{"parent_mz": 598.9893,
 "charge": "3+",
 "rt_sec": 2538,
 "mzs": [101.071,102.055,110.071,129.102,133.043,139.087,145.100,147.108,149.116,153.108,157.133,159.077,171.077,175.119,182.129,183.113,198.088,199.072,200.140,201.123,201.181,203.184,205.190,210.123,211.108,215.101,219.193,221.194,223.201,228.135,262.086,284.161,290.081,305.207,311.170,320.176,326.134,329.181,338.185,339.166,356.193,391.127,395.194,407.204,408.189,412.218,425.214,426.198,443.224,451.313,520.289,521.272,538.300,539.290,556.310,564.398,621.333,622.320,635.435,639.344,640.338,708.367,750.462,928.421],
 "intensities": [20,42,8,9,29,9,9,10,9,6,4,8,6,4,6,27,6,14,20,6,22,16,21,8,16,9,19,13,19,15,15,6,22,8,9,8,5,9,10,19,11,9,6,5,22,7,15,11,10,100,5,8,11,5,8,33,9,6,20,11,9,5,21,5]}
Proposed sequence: QVQSLTC(cam)EVDALK(itraq8) (99%)
Modified residues: carbamidomethylation on C7 and an iTRAQ 8-plex tag on K13; Elemental formula: C69[13C]7H131N20[15N]O26S; Calculated mass: 1793.9500 Da; Precursor mass error: -2.2 ppm; Share of listed intensity explained: 64%; Cleavages seen: 8 of 12; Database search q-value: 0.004; Precursor neutral mass: 1793.946 Da
Marked peaks:
| m/z | ion |
|---|---|
| 101.07 | a(1) |
| 102.06 | E immonium |
| 133.04 | C(cam) immonium |
| 183.11 | int. SL-H2O |
| 200.14 | a(2) |
| 201.12 | int. SL |
| 210.12 | b(2)-H2O |
| 211.11 | b(2)-NH3 |
| 215.10 | int. VD |
| 228.14 | b(2) |
| 262.09 | int. TC(cam) |
| 290.08 | int. C(cam)E |
| 311.17 | int. QSL-H2O |
| 329.18 | int. QSL |
| 338.19 | b(3)-H2O |
| 339.17 | b(3)-NH3 |
| 356.19 | b(3) |
| 391.13 | int. TC(cam)E |
| 425.21 | b(4)-H2O |
| 426.20 | b(4)-NH3 |
| 443.22 | b(4) |
| 451.31 | y(1) |
| 538.30 | b(5)-H2O |
| 539.29 | b(5)-NH3 |
| 556.31 | b(5) |
| 564.40 | y(2) |
| 635.44 | y(3) |
| 639.34 | b(6)-H2O |
| 640.34 | b(6)-NH3 |
| 750.46 | y(4) |
| 928.42 | b(8)-H2O |

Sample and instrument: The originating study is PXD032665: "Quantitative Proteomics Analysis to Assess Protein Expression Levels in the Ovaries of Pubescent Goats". The sample under study is from Capra hircus. Experimental condition: strain: Anhui white goat; material: ovary; itraq mix: prepubertal and pubertal ovaries. The digesting enzyme was trypsin. Measured on Q Exactive HF.